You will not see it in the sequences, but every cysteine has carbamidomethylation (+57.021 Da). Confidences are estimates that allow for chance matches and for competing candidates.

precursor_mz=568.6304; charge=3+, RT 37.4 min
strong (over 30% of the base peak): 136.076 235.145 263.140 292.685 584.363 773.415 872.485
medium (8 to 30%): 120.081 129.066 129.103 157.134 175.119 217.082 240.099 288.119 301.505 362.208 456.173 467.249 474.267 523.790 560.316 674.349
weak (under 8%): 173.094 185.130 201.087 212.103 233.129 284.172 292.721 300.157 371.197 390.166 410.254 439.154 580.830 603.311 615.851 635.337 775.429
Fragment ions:
292.685	y5++
136.076	immonium Y
584.363	y5
175.119	y1
240.099	b2-H2O
523.790	y9++
288.119	internal TDA
456.173	b4-H2O
157.134	internal AI-CO
467.249	y8++
217.082	internal TD
284.172	y5-NH3++
185.130	internal AI
300.157	internal DAI
615.851	y11++
410.254	internal PGVR
Peptide call: EQTDAIIAYDPGVRR - high, 90%
Modified residues: none | Elemental formula: C73H118N22O25 | Error: +3.2 ppm | Intensity explained: 47% | Cleavages seen: 5 of 14 | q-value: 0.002 | Observed mass: 1702.869 Da

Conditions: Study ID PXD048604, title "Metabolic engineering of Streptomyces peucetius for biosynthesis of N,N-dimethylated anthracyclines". Organism of origin: Streptomyces peucetius subsp. caesius. For digestion, trypsin was used. Mass spectrometer Q Exactive HF, fragmentation HCD.